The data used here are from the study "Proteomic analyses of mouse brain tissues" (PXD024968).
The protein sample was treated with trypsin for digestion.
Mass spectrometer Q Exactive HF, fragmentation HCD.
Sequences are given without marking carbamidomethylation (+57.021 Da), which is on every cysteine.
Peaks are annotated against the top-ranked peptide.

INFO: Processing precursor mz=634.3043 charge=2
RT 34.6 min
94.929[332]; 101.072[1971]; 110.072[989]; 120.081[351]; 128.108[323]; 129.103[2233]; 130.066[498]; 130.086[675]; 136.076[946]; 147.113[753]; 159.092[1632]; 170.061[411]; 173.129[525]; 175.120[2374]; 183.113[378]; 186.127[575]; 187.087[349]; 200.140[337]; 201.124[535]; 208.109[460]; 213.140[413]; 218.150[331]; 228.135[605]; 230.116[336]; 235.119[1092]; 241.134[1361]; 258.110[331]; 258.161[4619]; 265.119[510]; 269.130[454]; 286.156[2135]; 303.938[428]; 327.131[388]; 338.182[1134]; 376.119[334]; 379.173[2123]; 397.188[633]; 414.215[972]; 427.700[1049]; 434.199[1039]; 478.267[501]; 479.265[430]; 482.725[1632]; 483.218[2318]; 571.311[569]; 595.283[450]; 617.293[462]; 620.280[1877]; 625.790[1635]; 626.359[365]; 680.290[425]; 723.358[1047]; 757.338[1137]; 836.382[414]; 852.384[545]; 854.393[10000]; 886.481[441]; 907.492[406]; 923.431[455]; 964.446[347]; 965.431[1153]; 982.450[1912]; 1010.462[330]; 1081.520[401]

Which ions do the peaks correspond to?
175.120 is y1, 434.199 is y4, 620.280 is y5, 757.338 is y6, 379.173 is y6^2+, 854.393 is y7, 427.700 is y7^2+, 982.450 is y8, 1081.520 is y9, 286.156 is b2, 414.215 is b3, 836.382 is y7-18, 964.446 is y8-18, 965.431 is y8-17, 482.725 is y8-18^2+, 483.218 is y8-17^2+, 397.188 is b3-17, 258.161 is a2, 625.790 is precursor-17^2+, 200.140 is internal-VQ-28, 228.135 is internal-VQ, 235.119 is internal-PH, 101.072 is Q immonium, 110.072 is H immonium, 159.092 is W immonium

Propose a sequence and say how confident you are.
WVQPHWSGDR
Reliability: secure
Next best: none in contention